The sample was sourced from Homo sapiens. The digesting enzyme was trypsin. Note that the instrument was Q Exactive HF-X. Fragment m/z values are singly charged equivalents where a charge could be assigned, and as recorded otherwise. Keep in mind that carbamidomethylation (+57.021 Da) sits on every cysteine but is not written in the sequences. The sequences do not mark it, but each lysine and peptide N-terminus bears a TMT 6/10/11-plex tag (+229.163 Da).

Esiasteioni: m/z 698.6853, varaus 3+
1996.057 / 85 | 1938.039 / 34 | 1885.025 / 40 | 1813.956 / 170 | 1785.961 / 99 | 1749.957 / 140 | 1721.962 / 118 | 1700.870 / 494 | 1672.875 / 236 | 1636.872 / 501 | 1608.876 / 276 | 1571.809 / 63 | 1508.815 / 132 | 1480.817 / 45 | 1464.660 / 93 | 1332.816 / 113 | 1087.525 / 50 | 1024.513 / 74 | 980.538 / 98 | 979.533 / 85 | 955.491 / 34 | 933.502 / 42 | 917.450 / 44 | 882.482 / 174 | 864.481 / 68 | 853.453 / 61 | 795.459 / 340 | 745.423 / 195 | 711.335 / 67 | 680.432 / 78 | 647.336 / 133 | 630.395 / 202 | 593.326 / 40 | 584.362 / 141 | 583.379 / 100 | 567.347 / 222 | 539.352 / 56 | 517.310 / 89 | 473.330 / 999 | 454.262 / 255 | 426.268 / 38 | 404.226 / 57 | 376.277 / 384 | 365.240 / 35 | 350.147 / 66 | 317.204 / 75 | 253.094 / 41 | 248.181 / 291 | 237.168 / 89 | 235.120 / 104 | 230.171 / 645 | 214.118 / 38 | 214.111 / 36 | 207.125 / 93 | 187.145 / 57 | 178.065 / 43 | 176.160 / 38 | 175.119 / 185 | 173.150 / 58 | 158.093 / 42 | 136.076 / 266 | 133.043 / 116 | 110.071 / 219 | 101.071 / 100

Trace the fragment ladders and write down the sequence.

The neutral mass of the precursor (m/z 698.6853, 3+) is 2093.034 Da.

The y-ion series, read from the C-terminus, with a start of 19.018 (water plus a proton):
y1 175.119: +156.101 = R
y 404.226: +229.107 = a mass that would fit Q + T
y 517.310: +113.084 = L/I
y 630.395: +113.085 = L/I
y 745.423: +115.028 = D
y 882.482: +137.059 = H
y 979.533: +97.051 = P
Last y -> MH+ (whole peptide): 1114.51 = an unassigned stretch

b ladder as read from the N-terminus, with a proton (1.007) as the base:
b1 317.204: +316.197 = S with the terminal +229.16
b2 454.262: +137.058 = H
b3 567.347: +113.085 = L/I
b4 680.432: +113.085 = L/I
b5 795.459: +115.027 = D
b6 955.491: +160.032 = C(+57.02)
b 1464.660: +509.169 = an unassigned stretch

Joining the ladders at b 955.491 and y 979.533: 160.02 = C(+57.02)

These singly charged ions give only part of the sequence: SHLLDCCPHDLL[gap 229.107]R. Read L as L or I.

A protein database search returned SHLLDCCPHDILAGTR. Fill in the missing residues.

The gap of 229.107 is AGT, calculated 229.106.
Calculated mass 2093.035 Da; observed 2093.034 Da.

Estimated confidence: 0.99
Fragment matches: 110.071 Imm-H, 133.043 Imm-C(cam), 158.093 y1-17, 175.119 y1, 230.171 cleaved tag, 317.204 b1, 350.147 int. PHD, 404.226 y4, 426.268 a2, 454.262 b2, 517.310 y5, 539.352 a3, 567.347 b3, 630.395 y6, 680.432 b4, 745.423 y7, 795.459 b5, 882.482 y8, 955.491 b6, 979.533 y9, 980.538 y9 isotope, 1464.660 b10